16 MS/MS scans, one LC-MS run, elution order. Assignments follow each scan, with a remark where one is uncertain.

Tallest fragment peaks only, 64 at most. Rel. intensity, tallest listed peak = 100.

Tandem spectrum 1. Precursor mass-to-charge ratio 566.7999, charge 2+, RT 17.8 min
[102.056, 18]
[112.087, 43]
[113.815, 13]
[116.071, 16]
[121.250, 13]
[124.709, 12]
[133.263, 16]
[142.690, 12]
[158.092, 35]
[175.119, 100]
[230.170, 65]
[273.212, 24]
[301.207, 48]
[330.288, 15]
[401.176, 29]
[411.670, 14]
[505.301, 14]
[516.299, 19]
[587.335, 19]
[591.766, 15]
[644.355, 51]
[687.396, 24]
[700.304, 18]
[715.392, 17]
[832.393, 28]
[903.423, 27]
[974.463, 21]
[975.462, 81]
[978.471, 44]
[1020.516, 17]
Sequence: [TMT6plex]-AGTGAGAGGER, 90%
Annotation: 102.056 [imm(E)], 112.087 [imm(R-NH3)], 158.092 [y1-NH3], 175.119 [y1], 230.170 [intact tag], 273.212 [a1], 301.207 [b1], 401.176 [y4-NH3], 516.299 [b4], 587.335 [b5], 644.355 [b6], 687.396 [a7], 715.392 [b7], 832.393 [y10]

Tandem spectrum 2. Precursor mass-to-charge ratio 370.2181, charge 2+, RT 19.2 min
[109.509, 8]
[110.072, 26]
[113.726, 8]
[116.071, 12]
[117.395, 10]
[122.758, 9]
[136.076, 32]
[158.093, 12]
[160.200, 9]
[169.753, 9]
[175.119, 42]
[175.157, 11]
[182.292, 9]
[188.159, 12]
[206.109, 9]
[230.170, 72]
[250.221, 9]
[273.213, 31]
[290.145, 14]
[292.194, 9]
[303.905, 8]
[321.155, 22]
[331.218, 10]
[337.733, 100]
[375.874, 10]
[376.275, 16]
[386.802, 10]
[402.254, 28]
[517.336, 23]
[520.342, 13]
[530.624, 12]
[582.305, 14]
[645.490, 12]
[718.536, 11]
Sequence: unidentified

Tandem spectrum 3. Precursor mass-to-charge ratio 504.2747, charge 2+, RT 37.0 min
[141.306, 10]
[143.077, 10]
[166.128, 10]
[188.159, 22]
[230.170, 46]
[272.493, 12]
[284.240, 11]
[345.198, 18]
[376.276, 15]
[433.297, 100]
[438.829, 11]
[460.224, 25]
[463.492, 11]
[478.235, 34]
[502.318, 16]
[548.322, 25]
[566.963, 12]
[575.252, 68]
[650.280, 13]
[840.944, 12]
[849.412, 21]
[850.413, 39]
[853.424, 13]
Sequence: [Acetyl]-MGSSGLGK[TMT6plex], 35%
Annotation: 230.170 [intact tag], 376.276 [y1], 433.297 [y2], 575.252 [b6]

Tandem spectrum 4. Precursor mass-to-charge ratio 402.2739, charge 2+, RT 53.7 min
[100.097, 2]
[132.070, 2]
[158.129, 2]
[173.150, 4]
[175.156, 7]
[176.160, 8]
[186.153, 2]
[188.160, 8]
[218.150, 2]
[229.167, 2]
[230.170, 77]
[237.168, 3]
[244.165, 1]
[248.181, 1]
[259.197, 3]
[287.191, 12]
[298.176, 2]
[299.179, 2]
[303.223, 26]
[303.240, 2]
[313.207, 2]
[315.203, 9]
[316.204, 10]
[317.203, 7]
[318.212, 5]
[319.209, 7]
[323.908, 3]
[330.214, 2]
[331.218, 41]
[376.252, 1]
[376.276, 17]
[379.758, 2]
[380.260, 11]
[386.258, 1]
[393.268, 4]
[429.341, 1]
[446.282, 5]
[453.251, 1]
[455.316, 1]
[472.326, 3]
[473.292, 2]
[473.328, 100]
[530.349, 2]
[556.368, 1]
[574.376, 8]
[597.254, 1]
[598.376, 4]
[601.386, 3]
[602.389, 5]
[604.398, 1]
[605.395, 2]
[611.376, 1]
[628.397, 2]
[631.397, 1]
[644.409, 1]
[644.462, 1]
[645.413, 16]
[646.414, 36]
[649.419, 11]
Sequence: none found

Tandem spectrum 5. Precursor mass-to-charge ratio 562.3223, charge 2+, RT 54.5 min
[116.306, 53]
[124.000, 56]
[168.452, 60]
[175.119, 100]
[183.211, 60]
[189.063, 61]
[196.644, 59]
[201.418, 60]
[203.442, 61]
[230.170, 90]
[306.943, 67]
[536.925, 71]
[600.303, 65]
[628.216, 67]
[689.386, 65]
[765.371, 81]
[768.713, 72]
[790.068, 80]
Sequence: unidentified

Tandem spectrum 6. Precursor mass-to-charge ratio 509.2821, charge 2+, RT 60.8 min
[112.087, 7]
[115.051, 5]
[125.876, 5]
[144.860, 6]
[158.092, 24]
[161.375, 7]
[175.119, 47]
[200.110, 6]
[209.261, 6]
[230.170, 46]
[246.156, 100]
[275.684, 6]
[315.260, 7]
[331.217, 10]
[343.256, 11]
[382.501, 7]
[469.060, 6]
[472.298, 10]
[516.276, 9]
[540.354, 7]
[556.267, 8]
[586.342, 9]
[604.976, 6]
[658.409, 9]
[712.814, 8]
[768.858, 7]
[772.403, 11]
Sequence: [TMT6plex]-LENADAR, 75%
Annotation: 112.087 [imm(R-NH3)], 158.092 [y1-NH3], 175.119 [y1], 230.170 [intact tag], 246.156 [y2], 315.260 [a1], 343.256 [b1], 472.298 [b2], 586.342 [b3], 772.403 [b5]

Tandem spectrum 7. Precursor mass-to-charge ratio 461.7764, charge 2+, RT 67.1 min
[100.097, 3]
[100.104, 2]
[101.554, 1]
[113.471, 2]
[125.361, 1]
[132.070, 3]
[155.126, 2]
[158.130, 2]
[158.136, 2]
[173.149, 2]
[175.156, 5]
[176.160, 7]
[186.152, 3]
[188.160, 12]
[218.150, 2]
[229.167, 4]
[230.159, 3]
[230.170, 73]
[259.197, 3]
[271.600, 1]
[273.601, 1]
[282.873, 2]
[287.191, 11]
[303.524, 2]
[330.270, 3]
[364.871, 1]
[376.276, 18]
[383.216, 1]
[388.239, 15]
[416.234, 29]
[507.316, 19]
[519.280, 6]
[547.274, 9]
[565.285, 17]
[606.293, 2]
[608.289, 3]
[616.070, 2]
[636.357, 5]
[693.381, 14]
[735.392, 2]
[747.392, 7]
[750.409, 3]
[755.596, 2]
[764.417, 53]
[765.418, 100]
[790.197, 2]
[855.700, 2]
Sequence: unknown

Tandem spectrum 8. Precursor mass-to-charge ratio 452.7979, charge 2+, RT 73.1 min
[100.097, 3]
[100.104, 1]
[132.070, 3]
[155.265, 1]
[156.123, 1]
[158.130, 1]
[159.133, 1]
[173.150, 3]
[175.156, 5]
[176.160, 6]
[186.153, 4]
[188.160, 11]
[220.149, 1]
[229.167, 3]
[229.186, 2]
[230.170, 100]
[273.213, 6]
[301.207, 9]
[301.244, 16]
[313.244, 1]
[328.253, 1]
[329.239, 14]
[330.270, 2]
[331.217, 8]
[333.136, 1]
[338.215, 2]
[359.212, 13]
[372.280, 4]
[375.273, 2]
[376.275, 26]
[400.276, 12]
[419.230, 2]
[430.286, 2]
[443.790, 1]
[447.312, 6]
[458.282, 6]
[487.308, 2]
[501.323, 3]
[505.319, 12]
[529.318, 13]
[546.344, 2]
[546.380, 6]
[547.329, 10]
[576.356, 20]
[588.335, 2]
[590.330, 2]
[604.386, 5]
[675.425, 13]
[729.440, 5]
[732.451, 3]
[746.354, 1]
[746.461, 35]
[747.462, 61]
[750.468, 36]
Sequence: not identified

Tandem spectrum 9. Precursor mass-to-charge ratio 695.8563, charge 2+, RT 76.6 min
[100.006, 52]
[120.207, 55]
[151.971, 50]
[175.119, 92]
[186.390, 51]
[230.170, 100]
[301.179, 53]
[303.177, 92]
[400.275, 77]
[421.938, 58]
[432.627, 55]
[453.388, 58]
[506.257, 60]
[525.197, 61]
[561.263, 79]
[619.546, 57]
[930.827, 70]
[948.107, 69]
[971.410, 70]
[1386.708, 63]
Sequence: not identified

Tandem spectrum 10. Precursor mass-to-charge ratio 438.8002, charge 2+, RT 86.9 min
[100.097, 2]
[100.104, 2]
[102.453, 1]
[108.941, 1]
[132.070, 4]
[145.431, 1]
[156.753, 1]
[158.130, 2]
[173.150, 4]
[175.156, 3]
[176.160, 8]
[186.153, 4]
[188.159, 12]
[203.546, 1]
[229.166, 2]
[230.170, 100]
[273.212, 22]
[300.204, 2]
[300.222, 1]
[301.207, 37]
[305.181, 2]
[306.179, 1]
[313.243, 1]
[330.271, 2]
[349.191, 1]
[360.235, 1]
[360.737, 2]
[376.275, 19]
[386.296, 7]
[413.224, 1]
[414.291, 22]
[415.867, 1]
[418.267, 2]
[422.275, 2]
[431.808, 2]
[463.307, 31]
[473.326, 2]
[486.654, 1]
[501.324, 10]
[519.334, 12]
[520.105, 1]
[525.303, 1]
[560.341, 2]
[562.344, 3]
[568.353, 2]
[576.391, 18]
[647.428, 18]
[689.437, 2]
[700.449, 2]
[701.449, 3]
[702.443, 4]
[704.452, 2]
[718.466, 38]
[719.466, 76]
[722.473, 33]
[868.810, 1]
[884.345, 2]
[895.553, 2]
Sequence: unknown

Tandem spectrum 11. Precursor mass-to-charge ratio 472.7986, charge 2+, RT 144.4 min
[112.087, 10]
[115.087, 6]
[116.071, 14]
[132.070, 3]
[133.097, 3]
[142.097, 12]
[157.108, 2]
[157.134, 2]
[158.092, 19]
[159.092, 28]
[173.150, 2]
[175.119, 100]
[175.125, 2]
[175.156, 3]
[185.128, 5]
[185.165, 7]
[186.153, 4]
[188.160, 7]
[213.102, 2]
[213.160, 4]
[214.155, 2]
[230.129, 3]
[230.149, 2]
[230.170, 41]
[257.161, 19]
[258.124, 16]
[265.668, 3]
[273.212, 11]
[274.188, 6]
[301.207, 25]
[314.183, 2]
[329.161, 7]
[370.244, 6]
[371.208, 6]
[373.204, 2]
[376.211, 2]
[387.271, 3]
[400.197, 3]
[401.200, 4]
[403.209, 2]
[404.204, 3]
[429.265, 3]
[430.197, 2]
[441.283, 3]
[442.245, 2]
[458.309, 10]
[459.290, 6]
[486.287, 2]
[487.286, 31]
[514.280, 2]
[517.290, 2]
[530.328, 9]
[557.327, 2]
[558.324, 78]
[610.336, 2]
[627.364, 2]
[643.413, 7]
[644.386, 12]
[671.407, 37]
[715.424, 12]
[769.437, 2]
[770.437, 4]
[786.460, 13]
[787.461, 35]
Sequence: unidentified

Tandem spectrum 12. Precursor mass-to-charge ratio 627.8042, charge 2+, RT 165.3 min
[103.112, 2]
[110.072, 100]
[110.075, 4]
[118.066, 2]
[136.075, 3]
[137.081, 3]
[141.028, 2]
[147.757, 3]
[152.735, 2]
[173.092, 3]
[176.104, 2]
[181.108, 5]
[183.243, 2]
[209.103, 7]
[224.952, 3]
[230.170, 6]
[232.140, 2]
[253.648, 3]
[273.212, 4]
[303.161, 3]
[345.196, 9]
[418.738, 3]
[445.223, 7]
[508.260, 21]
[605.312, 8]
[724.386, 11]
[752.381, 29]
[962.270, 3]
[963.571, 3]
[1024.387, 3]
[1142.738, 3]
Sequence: [TMT6plex]-DYPFHAEF, 50%
Annotation: 110.072 [imm(H)], 136.075 [imm(Y)], 181.108 [HA-CO internal], 209.103 [HA internal], 230.170 [intact tag], 345.196 [b1], 445.223 [b5(2+)], 508.260 [b2], 605.312 [b3], 724.386 [a4], 752.381 [b4]

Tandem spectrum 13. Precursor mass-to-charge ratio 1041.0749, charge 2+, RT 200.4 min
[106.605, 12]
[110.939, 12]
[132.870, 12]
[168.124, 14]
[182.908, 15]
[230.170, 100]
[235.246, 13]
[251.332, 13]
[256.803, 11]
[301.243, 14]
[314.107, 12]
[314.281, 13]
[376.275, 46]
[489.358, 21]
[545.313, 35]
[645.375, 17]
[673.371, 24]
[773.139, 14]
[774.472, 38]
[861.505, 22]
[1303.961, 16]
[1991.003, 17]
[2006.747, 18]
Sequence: no reliable match

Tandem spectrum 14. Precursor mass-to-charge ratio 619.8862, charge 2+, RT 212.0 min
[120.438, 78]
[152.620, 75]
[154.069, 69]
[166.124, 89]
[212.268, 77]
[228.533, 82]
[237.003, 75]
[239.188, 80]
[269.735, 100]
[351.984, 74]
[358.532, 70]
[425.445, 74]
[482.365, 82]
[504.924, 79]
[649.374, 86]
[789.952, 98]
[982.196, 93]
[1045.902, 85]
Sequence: no peptide assigned

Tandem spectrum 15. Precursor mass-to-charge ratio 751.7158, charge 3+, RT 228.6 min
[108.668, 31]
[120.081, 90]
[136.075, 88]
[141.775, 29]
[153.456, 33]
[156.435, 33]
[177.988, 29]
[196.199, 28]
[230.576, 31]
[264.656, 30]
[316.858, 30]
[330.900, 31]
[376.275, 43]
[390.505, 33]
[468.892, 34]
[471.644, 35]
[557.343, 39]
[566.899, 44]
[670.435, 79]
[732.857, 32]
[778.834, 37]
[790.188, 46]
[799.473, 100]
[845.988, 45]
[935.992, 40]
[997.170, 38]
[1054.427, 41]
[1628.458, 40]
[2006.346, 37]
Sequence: unassigned

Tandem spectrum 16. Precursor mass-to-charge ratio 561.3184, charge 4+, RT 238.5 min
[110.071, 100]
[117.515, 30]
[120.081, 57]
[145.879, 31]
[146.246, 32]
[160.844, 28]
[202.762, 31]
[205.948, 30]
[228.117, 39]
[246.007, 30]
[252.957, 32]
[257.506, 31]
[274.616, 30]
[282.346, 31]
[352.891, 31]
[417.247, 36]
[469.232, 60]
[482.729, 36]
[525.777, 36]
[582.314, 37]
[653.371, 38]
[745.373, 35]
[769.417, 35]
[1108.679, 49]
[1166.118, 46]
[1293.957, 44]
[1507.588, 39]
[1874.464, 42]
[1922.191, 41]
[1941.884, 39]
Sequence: [TMT6plex]-EPHSQELLAELLVHLER, 60%
Annotation: 110.071 [imm(H)], 417.247 [y3], 469.232 [b6(2+)], 525.777 [b7(2+)], 582.314 [b8(2+)], 653.371 [y5]

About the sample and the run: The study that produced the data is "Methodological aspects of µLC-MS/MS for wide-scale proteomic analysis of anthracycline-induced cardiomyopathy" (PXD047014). Organism: Oryctolagus cuniculus. The study tests whether microflow LC-MS/MS can replace nanoflow LC-MS/MS for deep TMT-based proteomics, applied to rabbit left ventricular myocardium from severe daunorubicin-induced cardiomyopathy. Three daunorubicin-treated and three saline control rabbits were TMT-labelled, pooled, and analysed after 1D or 2D (high-pH fractionation) separation. LV myocardium lysed in SDC/urea, TCEP/MMTS, acetone precipitation, Lys-C/trypsin digestion, TMT 10-plex labelling and pooling, high-pH reversed-phase fractionation, microflow (HALO C18, 1 mm) or nanoflow LC on Q Exactive Plus, positive mode MS2. Sample details: strain: New Zealand White; material: left ventricular myocardium; tmt channels: daunorubicin-treated and saline control, 3 animals each. The digest was prepared with trypsin. The spectra were recorded with HCD fragmentation.